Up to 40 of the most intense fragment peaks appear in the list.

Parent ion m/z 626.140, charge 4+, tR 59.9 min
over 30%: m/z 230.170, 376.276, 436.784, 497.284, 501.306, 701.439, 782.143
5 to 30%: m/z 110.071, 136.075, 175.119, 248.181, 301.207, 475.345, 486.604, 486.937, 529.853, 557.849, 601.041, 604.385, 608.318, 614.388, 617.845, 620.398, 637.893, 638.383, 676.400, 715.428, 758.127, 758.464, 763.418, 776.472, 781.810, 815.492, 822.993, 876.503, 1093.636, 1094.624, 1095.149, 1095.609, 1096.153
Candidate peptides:
* [TMT6plex]-AVK[TMT6plex]DELLSEK[TMT6plex]PEVK[TMT6plex] (99%)
Backbone bonds with an ion: 10 of 13
Measured neutral mass: 2500.531 Da
Order not shown by the fragments: V2-D4, S8-E9
Annotation: y1+ (376.276); y2+ (475.345); y3+ (604.385); y4+ (701.439); y5++ (529.853); y7++ (637.893); y10++ (815.492); b1+ (301.207); b4++ (436.784); b5++ (501.306); b6++ (557.849); b7++ (614.388); b10+++ (601.041); b12+++ (676.400); whole tag (230.170)

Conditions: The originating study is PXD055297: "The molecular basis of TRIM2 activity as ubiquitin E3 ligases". The study covers Homo sapiens and Mus musculus. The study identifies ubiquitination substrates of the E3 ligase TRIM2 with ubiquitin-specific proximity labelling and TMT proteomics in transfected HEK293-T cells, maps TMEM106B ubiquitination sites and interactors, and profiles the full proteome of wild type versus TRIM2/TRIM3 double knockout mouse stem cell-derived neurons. Recorded for this sample: method: TMT isobaric labelling, high pH reversed-phase fractionation, nanoLC-MS/MS DDA; fraction: fraction 3. Digestion enzyme: trypsin. Fragmentation: HCD.